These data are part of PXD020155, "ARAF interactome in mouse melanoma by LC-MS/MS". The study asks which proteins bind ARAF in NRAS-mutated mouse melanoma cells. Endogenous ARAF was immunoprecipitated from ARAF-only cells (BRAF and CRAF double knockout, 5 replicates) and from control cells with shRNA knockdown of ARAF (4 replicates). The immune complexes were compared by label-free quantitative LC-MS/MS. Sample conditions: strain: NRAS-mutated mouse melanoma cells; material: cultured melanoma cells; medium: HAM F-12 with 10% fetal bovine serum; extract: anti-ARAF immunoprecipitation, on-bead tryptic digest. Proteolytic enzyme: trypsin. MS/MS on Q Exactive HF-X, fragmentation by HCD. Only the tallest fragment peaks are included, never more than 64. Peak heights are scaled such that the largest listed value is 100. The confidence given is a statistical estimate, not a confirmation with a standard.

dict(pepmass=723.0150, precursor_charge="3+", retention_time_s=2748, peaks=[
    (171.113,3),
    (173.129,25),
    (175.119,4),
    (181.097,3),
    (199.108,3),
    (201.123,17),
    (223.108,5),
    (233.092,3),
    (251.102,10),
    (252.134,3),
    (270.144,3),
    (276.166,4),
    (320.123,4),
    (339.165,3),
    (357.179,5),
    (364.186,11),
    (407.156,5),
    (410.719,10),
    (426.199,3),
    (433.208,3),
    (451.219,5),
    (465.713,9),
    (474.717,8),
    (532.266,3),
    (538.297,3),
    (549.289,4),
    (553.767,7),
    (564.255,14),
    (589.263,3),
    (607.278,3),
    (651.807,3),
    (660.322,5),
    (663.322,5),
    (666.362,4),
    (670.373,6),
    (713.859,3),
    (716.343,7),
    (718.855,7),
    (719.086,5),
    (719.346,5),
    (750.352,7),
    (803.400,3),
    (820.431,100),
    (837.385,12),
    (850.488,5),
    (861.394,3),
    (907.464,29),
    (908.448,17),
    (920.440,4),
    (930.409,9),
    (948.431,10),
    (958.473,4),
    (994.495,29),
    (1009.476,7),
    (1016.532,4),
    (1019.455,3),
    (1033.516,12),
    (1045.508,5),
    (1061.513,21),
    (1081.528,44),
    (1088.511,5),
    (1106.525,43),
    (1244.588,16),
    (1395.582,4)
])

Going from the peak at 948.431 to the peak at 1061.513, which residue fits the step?
The gap equals 113.082 and corresponds to leucine or isoleucine (L/I), which has a residue mass of 113.084.

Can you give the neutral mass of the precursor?
2166.023 Da = 3 × (m/z − 1.00728).

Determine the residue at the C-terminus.
Arginine (R).

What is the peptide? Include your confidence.
NRGFGQSNSLPTASSVGSGMGR
Est. probability: 0.99

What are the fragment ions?
175.119 [y1] | 252.134 [int PTA-H2O] | 270.144 [int PTA] | 357.179 [int PTAS] | 465.713 [b9-H2O++] | 474.717 [b9++] | 532.266 [b5] | 553.767 [y12++] | 564.255 [y6] | 660.322 [b6] | 663.322 [y7] | 750.352 [y8] | 837.385 [y9] | 861.394 [b8] | 920.440 [y19++] | 930.409 [b9-H2O] | 948.431 [b9] | 1009.476 [y11] | 1033.516 [a10] | 1061.513 [b10] | 1088.511 [y12-H2O] | 1106.525 [y12]
Likely co-fragmented peptide: SLYSSSPGGAYVTR [z=2] - 201.123 [b2] | 276.166 [y2] | 364.186 [b3] | 451.219 [b4] | 538.297 [y4] | 820.431 [y8] | 907.464 [y9] | 994.495 [y10] | 1081.528 [y11] | 1244.588 [y12]